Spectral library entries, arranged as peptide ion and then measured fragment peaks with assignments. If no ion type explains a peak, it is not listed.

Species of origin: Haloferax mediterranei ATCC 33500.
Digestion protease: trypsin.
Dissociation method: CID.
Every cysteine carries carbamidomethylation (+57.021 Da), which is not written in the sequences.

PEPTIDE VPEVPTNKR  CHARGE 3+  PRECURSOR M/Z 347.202
(70.0648 69) <Imm-P>, (72.0799 100) <Imm-V>,
(326.1735 10) <b_3>, (422.2447 6) <y_7²⁺>,
(425.2381 5) <b_4>, (470.7589 32) <y_8²⁺>,
(615.3517 40) <y_5>, (843.4564 11) <y_7>
Confidence in the match: good

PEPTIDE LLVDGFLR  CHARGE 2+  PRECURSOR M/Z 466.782
(72.0809 12) <Imm-V>, (86.0965 50) <Imm-L/I>,
(120.0783 14) <Imm-F>, (175.1185 12) <y_1>,
(199.1797 100) <a_2>, (227.1748 47) <b_2>,
(228.1810 3) <b_2 isotope>, (326.2409 3) <b_3>,
(435.2690 2) <y_3>, (607.3190 37) <y_5>,
(706.3849 59) <y_6>, (819.4713 5) <y_7>
Confidence in the match: good

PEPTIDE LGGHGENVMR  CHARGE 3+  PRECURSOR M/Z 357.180
(72.0797 34) <Imm-V>, (84.0431 8) <Imm-E-H2O>,
(86.0954 100) <Imm-L/I>, (102.0546 4) <Imm-E>,
(104.0525 14) <Imm-M>, (110.0710 21) <Imm-H>,
(158.0898 6) <y_1-NH3>, (175.1171 5) <y_1>,
(306.1557 5) <y_2>, (421.7008 8) <y_7²⁺>,
(469.7202 5) <y_9-H2O²⁺>, (470.2093 7) <y_9-NH3²⁺>,
(478.7194 39) <y_9²⁺>, (519.2747 8) <y_4>,
(665.2900 4) <b_7>, (705.3306 10) <y_6>
Confidence in the match: firm